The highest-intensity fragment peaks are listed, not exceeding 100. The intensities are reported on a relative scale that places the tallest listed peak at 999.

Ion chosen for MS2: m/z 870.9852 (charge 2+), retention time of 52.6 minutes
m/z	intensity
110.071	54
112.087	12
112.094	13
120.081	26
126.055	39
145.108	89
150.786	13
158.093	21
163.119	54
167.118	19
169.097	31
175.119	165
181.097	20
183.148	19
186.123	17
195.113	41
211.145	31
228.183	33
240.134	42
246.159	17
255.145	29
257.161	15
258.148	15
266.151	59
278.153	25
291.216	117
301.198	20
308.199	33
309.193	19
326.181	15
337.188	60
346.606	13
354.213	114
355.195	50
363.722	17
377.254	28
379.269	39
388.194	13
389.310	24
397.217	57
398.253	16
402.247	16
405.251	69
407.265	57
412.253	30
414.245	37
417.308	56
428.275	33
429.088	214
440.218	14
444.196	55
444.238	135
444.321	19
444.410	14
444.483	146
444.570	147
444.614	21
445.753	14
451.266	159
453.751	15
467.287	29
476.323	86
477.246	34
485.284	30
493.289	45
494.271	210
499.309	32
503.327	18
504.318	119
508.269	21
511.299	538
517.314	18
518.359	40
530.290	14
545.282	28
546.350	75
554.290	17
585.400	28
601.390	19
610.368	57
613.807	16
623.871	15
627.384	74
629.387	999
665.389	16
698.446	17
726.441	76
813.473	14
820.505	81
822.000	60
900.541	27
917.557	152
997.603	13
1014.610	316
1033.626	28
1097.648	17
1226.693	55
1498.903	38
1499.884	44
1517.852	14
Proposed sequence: (+144.10)-K(+144.10)ET(+79.97)PPPLVPPAAR, firm, 99%
Mods: an iTRAQ 4-plex tag on the N-terminus, an iTRAQ 4-plex tag on K1 and phosphorylation on T3; Formula: C71[13C]6H130N19[15N]2O22P; Calculated mass: 1739.9579 Da; Precursor error: -1.2 ppm; Explained intensity: 60%; Bond coverage: 10 of 12; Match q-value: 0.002; Source protein: Methylosome protein WDR77 (WDR77, Q9BQA1); Observed mass: 1739.956 Da; Residues the ladder does not order: P6-L7, P10-A11
Marked peaks: 175.119 (y1) | 246.159 (y2) | 414.245 (y4) | 511.299 (y5) | 610.368 (y6) | 820.505 (y8) | 917.557 (y9) | 1014.610 (y10) | 417.308 (b1) | 546.350 (b2) | 158.093 (y1-NH3) | 397.217 (y4-NH3) | 494.271 (y5-NH3) | 402.247 (y8-NH3++) | 1097.648 (y11-H3PO4) | 1226.693 (y12-H3PO4) | 629.387 (b3-H3PO4) | 726.441 (b4-H3PO4) | 1033.626 (b7-H3PO4) | 517.314 (b7-H3PO4++) | 389.310 (a1) | 518.359 (a2) | 822.000 (prec-H3PO4++) | 167.118 (int. PP-CO) | 169.097 (int. PA) | 183.148 (int. PL-CO) | 195.113 (int. PP) | 211.145 (int. PL) | 240.134 (int. PAA) | 266.151 (int. PPA) | 308.199 (int. PPL) | 337.188 (int. PPAA) | 405.251 (int. PPPL) | 407.265 (int. PPLV) | 504.318 (int. PPPLV) | 112.087 (immonium R-NH3) | 145.108 (intact tag)

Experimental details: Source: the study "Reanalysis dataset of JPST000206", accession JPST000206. Sample species: Homo sapiens. The sample: strain: HCT116; material: cells; extract: IMAC phosphopeptide enrichment; itraq mix: metastatic clone (116, 117) and non-metastatic parent clone (114, 115). Proteins were digested with trypsin. Instrument of acquisition: LTQ Orbitrap Velos.